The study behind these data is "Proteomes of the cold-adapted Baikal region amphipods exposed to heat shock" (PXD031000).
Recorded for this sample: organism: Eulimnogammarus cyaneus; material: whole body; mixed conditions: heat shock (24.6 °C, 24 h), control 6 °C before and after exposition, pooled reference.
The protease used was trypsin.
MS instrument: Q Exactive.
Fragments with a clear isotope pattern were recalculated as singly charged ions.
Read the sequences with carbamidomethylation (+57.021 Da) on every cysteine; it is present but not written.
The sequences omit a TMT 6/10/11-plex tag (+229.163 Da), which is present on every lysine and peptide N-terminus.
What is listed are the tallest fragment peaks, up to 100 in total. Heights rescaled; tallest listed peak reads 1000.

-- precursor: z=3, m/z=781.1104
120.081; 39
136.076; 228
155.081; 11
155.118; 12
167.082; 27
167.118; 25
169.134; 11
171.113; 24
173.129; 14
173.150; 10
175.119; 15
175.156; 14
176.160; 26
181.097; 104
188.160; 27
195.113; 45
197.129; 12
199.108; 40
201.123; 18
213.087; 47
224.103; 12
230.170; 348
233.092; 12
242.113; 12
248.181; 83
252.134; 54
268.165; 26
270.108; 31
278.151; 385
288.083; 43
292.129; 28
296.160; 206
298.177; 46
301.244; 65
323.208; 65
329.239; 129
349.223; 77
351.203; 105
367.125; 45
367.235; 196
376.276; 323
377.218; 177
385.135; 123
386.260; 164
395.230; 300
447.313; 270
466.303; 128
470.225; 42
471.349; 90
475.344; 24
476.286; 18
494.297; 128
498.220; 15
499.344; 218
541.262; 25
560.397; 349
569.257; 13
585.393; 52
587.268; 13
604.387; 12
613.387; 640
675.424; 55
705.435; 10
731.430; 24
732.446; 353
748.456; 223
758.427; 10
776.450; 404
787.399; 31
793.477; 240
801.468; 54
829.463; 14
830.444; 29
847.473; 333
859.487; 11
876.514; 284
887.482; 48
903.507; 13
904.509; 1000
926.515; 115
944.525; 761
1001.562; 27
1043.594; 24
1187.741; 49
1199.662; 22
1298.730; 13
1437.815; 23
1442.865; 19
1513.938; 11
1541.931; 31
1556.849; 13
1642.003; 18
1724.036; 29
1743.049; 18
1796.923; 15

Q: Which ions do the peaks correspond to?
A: y1 +K (376.276), y2 +A (447.313), y3 +L (560.397), y4 +D (675.424), y5 +G (732.446), y6 +N[+0.9840] (847.473), y7 +P (944.525), y8 +V (1043.594), y12 (1437.815), b1 +V (329.239), b2 +G (386.260), b3 +I (499.344), b4 +N (613.387), b5 +Y (776.450), b6 +Q (904.509), b7 +P (1001.562), b9 +PT (1199.662), b10 +V (1298.730), y6-H2O (829.463), y6-NH3 (830.444), y7-H2O (926.515), b6-NH3 (887.482), a1 (301.244), a3 (471.349), a4 (585.393), a5 (748.456), a6 (876.514), PP-CO internal (167.118), VP-CO internal (169.134), GI internal (171.113), TV-CO internal (173.129), PT-H2O internal (181.097), PP internal (195.113), VP internal (197.129), PT internal (199.108), TV internal (201.123), PN[+0.9840] internal (213.087), PN[+0.9840]G internal (270.108), PPT-H2O internal (278.151), N[+0.9840]GD internal (288.083), YQ internal (292.129), PPT internal (296.160), PTV internal (298.177), PN[+0.9840]GD internal (385.135), PPTV internal (395.230), PPTVV internal (494.297), PN[+0.9840]GDL internal (498.220), PN[+0.9840]GDLA internal (569.257), Imm-Y (136.076), whole tag (230.170)

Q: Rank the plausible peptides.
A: VGINYQPPTVVPN[+0.9840]GDLAK [99%]

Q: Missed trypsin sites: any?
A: It has none.

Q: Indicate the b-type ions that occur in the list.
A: b1, b2, b3, b4, b5, b6, b7, b9 and b10.